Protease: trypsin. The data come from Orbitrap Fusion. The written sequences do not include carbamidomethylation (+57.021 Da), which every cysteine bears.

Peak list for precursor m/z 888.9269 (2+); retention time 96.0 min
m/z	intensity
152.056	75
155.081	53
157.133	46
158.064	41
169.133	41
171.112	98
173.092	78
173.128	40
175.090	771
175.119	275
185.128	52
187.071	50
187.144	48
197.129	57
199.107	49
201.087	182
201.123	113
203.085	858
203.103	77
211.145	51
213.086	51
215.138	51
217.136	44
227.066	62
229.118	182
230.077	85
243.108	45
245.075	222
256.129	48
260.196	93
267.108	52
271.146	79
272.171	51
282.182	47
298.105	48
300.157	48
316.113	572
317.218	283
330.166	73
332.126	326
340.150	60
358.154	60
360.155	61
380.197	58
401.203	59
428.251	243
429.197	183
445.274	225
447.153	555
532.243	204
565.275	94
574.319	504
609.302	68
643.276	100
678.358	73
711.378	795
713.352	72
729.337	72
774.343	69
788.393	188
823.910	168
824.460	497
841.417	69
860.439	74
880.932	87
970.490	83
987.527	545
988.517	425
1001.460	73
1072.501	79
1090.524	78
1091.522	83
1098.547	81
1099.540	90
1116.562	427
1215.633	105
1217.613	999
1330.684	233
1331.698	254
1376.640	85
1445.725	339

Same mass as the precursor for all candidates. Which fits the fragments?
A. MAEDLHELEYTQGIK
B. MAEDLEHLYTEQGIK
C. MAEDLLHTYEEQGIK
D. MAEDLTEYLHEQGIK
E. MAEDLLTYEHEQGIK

MAEDLTEYLHEQGIK, listed as D. Tally of matched b and y ions: 10 for A, 11 for B, 11 for C, 15 for D and 12 for E.

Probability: 0.99
Peak labels: int. GI 171.11; int. AE-CO 173.09; a2 175.09; int. LT-CO 187.14; int. LT-H2O 197.13; int. AE 201.09; int. DL-CO 201.12; b2 203.09; int. LT 215.14; int. ED-H2O 227.07; int. DL 229.12; int. ED 245.08; y2 260.20; int. HE 267.11; int. AED-H2O 298.11; int. AED 316.11; y3 317.22; int. DLT 330.17; b3 332.13; y4-NH3 428.25; int. AEDL 429.20; y4 445.27; b4 447.15; y5 574.32; y10^2 609.30; b6-H2O 643.28; y6 711.38; y7 824.46; y8-NH3 970.49; y8 987.53; y9-H2O 1098.55; y9-NH3 1099.54; y9 1116.56; y10 1217.61; y11 1330.68; y11 13C 1331.70; y12 1445.73